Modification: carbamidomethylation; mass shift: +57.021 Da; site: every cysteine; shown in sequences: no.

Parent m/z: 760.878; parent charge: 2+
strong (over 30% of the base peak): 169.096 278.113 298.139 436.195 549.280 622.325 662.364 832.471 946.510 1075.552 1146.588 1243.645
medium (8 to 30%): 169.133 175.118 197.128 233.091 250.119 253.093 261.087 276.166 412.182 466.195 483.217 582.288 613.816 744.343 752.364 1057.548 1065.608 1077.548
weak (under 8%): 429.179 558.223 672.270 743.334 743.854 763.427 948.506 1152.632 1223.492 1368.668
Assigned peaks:
- 169.10: internal PA
- 175.12: y1+
- 250.12: a2+
- 261.09: b2-NH3+
- 276.17: y2+
- 278.11: b2+
- 298.14: internal PAE
- 412.18: internal NPAE
- 429.18: b4-NH3+
- 436.20: y3+
- 483.22: internal PAENA
- 549.28: y4+
- 558.22: b5-NH3+
- 582.29: internal PAENAV
- 613.82: y11-NH3++
- 622.33: y11++
- 662.36: y5+
- 752.36: prec-NH3++
- 832.47: y7+
- 946.51: y8+
- 1057.55: y9-H2O+
- 1075.55: y9+
- 1146.59: y10+
- 1243.65: y11+
ID: YNPAENAVLLCTR
Match probability: 99%
Alternatives: none close
PTMs: only the fixed ones
Explained intensity: 84%
Bond coverage: 10 of 12
Species: Cricetulus griseus
Order not fixed by the main ion series: Y1-N2, A7-V8

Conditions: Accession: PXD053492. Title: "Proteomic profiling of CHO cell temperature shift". Species of origin: Cricetulus griseus. Conditions of this sample: strain: CHO-K1 (monoclonal antibody producing); material: cells; medium: SFM-II; treatment: temperature shift to 31 °C. Digestion of the proteins employed trypsin. Fragmentation was carried out by HCD, with Orbitrap Eclipse as the instrument.